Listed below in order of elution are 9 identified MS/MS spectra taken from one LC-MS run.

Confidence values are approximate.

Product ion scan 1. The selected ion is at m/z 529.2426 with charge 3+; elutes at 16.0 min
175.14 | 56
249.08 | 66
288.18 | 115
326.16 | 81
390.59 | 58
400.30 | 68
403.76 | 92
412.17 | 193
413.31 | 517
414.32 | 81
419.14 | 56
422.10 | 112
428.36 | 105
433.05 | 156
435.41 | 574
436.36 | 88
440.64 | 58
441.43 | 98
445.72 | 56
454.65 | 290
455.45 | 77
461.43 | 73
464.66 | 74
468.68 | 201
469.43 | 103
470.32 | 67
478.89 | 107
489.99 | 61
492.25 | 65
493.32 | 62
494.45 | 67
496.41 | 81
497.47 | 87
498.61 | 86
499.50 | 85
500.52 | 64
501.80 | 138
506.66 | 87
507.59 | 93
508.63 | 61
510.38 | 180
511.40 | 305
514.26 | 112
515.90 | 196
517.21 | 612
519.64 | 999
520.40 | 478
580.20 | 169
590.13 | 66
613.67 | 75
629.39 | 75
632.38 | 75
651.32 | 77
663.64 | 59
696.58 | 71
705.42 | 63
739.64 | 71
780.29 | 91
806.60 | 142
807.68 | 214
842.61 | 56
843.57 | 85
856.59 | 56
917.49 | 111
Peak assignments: b5²⁺ 326.16, b6²⁺ 390.59, y7²⁺ 403.76, b3 433.05, b7²⁺ 441.43, y4 461.43, y8²⁺ 468.68, b4 580.20, y5 590.13, b10²⁺ 613.67, b5 651.32, y6 705.42, b6 780.29
First choice: REM(ox)FAETDETVNK (prob. 0.99)
Theoretical neutral mass: 1584.7090 Da
Bonds covered: 8 of 12
Protein match: Triosephosphate isomerase (tpiA, P27876)
Precursor neutral mass: 1584.706 Da

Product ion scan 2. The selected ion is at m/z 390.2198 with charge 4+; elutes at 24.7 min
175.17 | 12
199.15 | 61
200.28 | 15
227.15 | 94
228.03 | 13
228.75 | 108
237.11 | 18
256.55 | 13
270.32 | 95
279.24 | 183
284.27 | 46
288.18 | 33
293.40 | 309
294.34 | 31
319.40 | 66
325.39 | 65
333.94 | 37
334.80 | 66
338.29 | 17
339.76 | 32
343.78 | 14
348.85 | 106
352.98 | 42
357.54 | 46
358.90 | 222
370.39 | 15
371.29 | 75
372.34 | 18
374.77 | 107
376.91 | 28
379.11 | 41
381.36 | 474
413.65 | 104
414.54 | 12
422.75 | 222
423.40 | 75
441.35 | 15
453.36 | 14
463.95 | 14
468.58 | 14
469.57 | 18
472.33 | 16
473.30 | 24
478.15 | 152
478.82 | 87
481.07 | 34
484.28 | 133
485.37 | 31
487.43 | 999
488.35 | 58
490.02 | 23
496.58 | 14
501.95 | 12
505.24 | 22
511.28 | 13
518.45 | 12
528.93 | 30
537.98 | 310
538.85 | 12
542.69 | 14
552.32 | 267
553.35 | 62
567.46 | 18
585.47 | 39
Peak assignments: y2-H2O 270.32, y2 288.18, b5²⁺ 293.40, b6-H2O²⁺ 348.85, b3 371.29, b3 iso1 372.34, y4 473.30, b4 484.28, b4 iso1 485.37, y8²⁺ 487.43, y9²⁺ 537.98
First choice: VRDLTEEELGKIR (prob. 0.99)
Theoretical neutral mass: 1556.8522 Da
Bonds covered: 5 of 12
Protein match: Small ribosomal subunit protein uS13 (rpsM, P20282)
Precursor neutral mass: 1556.850 Da

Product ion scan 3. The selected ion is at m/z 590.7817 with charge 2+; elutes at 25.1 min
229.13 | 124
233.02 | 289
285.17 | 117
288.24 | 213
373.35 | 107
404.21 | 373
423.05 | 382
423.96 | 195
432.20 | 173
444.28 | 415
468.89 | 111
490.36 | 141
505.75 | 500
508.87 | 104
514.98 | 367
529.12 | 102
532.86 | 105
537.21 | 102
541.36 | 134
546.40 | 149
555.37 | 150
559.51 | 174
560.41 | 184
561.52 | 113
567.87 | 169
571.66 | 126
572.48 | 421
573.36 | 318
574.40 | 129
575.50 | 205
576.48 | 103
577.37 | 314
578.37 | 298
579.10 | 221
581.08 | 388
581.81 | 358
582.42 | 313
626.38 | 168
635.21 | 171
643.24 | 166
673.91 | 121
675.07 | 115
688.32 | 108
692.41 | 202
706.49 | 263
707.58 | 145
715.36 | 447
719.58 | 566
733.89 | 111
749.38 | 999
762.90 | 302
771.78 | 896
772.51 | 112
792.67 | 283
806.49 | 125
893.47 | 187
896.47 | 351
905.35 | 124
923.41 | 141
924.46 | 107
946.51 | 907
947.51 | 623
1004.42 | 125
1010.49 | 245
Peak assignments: b3 285.17, y2 288.24, b4 432.20, y4 490.36, y9²⁺ 505.75, y10²⁺ 541.36, y5 577.37, precursor-H2O²⁺ 581.81, y6 692.41, y7 749.38, b9 893.47, y8 896.47, y9 1010.49
First choice: VANFGDSSDLR (prob. 0.99)
Theoretical neutral mass: 1179.5520 Da
Bonds covered: 8 of 10
Protein match: Serine protease Do-like HtrA (htrA, O34358)
Precursor neutral mass: 1179.549 Da

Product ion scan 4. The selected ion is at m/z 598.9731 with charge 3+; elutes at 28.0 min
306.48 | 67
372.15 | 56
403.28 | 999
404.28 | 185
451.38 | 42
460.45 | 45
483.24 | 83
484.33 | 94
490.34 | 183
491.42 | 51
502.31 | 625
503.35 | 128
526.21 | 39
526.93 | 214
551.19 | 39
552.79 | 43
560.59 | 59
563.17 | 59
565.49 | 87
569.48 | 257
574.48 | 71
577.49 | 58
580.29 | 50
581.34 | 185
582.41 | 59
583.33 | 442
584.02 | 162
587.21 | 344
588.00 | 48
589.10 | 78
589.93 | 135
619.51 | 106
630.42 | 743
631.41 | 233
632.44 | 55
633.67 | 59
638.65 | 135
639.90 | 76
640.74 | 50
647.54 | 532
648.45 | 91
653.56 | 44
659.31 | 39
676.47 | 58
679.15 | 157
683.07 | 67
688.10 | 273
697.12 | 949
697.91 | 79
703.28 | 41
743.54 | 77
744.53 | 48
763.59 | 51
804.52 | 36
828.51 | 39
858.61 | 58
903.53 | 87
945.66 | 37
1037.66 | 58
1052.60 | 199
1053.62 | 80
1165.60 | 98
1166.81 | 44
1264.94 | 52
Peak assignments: y3 403.28, y3 iso1 404.28, y4-H2O 484.33, b4 490.34, b4 iso1 491.42, y4 502.31, y4 iso1 503.35, b10²⁺ 526.93, b11²⁺ 583.33, b5 619.51, y5 630.42, y5 iso1 631.41, b12-H2O²⁺ 638.65, b12²⁺ 647.54, y12²⁺ 653.56, b6-NH3 659.31, b6 676.47, b13-H2O²⁺ 688.10, b13²⁺ 697.12, y6 743.54, y6 iso1 744.53, b7 763.59, y7 858.61, y8 945.66, b10 1052.60, b10 iso1 1053.62, b11 1165.60
First choice: KVYVEGSSSDIQVPMR (prob. 0.99)
Theoretical neutral mass: 1793.8982 Da
Bonds covered: 10 of 15
Protein match: Phosphomethylpyrimidine synthase (thiC, P45740)
Precursor neutral mass: 1793.897 Da

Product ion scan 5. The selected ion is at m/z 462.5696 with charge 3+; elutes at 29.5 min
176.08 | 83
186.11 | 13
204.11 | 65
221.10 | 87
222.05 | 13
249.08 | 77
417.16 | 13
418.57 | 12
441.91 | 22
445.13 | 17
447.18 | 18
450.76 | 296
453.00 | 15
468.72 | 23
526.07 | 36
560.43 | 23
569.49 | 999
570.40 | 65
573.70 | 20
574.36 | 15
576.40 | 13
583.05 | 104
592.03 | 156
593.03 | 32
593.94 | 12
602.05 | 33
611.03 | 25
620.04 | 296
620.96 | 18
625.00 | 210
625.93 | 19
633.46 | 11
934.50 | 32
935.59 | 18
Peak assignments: y2 204.11, a2 221.10, b2 249.08, y4 447.18, y8²⁺ 468.72, y10-H2O²⁺ 560.43, y10²⁺ 569.49, b10-H2O²⁺ or b10-NH3²⁺ 583.05, b10²⁺ 592.03, y11²⁺ 620.04
First choice: FTSDVFLEKDGK (prob. 0.99)
Theoretical neutral mass: 1384.6874 Da
Bonds covered: 5 of 11
Protein match: HPr-like protein Crh (crh, O06976)
Precursor neutral mass: 1384.687 Da

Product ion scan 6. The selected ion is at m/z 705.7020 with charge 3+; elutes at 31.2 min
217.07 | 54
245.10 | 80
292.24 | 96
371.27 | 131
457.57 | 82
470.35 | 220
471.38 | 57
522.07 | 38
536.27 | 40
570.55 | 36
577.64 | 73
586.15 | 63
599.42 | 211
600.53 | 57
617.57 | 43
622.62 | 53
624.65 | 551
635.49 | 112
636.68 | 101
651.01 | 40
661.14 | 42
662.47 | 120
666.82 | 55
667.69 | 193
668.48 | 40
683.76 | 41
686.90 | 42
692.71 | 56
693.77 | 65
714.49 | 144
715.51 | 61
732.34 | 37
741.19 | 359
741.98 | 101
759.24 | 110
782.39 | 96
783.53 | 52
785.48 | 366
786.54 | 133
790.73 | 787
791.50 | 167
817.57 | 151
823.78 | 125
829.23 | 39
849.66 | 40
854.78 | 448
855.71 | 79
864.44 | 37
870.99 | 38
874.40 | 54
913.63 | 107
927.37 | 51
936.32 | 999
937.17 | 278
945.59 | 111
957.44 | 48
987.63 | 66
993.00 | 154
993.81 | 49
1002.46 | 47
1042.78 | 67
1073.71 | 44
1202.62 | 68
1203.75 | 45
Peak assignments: b2 245.10, y3 371.27, y8²⁺ 457.57, y4 470.35, y4 iso1 471.38, y9²⁺ 522.07, b4 536.27, y5 599.42, y5 iso1 600.53, y15³⁺ 624.65, b5 635.49, y16³⁺ 662.47, y11²⁺ 667.69, y6 714.49, y6 iso1 715.51, y12²⁺ 741.19, b12²⁺ 759.24, b6 782.39, b6 iso1 783.53, y7 785.48, y7 iso1 786.54, y13²⁺ 790.73, b13²⁺ 823.78, y14²⁺ 854.78, y8 913.63, y15²⁺ 936.32, b7 945.59, y16²⁺ 993.00, b8 1073.71, b9 1202.62, b9 iso1 1203.75
First choice: MIYKVFYQEKADEVPVR (prob. 0.99)
Theoretical neutral mass: 2114.0870 Da
Bonds covered: 14 of 16
Protein match: DNA-directed RNA polymerase subunit epsilon (rpoY, O31718)
Precursor neutral mass: 2114.084 Da

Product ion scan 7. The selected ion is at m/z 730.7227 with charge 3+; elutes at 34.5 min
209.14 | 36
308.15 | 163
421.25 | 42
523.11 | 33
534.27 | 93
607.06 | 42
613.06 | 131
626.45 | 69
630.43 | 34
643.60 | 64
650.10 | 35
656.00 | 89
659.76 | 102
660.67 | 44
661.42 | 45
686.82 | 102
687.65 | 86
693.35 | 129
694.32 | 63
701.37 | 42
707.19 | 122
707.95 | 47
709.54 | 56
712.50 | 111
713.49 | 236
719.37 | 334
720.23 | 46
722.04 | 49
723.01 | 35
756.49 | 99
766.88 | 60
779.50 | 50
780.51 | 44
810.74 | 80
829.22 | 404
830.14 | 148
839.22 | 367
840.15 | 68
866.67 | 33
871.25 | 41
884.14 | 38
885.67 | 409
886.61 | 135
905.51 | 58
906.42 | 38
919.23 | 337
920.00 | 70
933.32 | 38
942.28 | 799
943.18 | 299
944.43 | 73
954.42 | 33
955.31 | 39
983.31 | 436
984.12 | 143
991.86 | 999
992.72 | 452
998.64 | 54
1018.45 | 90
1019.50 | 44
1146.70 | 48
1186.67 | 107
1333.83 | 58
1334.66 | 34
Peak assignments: b2 209.14, b3 308.15, b4 421.25, b9²⁺ 523.11, b5 534.27, y10²⁺ 630.43, b11²⁺ 643.60, y17³⁺ 707.19, b13-H2O²⁺ 756.49, y13²⁺ 829.22, y14²⁺ 885.67, y7 905.51, y7 iso1 906.42, y15²⁺ 942.28, y16²⁺ 991.86, y8 1018.45, y8 iso1 1019.50, y9 1146.70
First choice: AHVILPYHLKLDEVEEER (prob. 0.99)
Theoretical neutral mass: 2189.1481 Da
Bonds covered: 9 of 17
Protein match: Adenylosuccinate synthetase (purA, P29726)
Precursor neutral mass: 2189.146 Da

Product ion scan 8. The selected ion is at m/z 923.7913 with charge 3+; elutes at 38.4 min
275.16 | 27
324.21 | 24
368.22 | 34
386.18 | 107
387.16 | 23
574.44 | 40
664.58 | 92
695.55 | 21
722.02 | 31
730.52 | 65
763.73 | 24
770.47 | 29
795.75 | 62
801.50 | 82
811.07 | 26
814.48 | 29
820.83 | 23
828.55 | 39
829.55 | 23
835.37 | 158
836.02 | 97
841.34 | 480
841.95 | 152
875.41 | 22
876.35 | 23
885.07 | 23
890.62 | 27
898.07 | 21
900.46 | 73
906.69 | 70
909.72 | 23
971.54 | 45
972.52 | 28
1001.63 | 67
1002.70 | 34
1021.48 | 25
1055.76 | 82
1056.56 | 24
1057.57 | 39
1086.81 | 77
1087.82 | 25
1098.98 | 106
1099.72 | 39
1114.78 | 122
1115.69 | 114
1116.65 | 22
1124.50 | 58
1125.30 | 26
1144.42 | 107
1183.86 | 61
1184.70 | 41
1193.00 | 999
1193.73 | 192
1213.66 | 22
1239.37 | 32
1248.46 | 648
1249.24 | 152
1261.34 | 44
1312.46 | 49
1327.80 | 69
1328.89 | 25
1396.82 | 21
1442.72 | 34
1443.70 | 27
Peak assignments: y2 275.16, b3-H2O 368.22, b3 386.18, b3 iso1 387.16, y5 574.44, y12²⁺ or b11²⁺ 664.58, y6 730.52, y7 801.50, b14²⁺ 828.55, y15²⁺ 836.02, y22³⁺ 841.34, b15²⁺ 885.07, b8 971.54, b8 iso1 972.52, y9 1001.63, y9 iso1 1002.70, y19²⁺ 1086.81, b19²⁺ 1098.98, b9 1099.72, y10 1114.78, y20²⁺ 1144.42, y21²⁺ 1193.00, y11 1213.66, b22²⁺ 1248.46, y22²⁺ 1261.34, b23²⁺ 1312.46
First choice: TFHPDMEIKVEDNVLTVARPSDQK (prob. 0.99)
Theoretical neutral mass: 2768.3803 Da
Bonds covered: 14 of 23
Protein match: Large ribosomal subunit protein uL6 (rplF, P46898)
Precursor neutral mass: 2768.352 Da

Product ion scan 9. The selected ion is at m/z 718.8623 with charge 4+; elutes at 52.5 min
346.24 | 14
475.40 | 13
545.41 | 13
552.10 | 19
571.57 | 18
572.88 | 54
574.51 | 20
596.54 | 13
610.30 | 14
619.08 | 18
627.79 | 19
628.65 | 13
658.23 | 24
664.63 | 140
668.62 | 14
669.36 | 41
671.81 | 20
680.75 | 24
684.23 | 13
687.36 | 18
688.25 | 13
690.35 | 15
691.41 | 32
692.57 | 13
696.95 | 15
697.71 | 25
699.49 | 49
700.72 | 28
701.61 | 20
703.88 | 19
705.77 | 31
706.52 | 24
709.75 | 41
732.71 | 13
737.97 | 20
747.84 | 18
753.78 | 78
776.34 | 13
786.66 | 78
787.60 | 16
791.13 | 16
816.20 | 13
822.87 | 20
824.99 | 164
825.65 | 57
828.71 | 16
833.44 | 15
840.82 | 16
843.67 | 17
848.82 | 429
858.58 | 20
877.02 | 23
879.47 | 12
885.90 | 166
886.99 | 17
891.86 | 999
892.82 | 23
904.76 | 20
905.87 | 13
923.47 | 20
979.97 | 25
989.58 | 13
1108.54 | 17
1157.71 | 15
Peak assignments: y15³⁺ 572.88, y5 658.23, y13²⁺ 737.97, y20³⁺ 786.66, y21³⁺ 824.99, y22³⁺ 848.82, y15²⁺ 858.58, b16-H2O²⁺ 877.02, b16²⁺ 885.90, y23³⁺ 891.86
First choice: SLEADVYHLELKDAADISDELLEKR (prob. 0.99)
Theoretical neutral mass: 2871.4502 Da
Bonds covered: 8 of 24
Protein match: Carbamoyl phosphate synthase pyrimidine-specific large chain (pyrAB, P25994)
Precursor neutral mass: 2871.420 Da

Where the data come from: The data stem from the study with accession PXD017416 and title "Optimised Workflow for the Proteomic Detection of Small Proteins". Sampled organism(s): Bacillus subtilis subsp. subtilis str. 168. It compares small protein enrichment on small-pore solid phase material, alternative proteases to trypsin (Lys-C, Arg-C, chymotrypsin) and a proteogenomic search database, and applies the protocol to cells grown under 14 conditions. The sample: strain: 168 trp+; material: cells (intracellular proteins); extract: Arg-C digest; method: LTQ Orbitrap Elite, CID. Proteolytic enzyme: trypsin. These are CID spectra. Expect fragment mass errors of up to 0.5 m/z.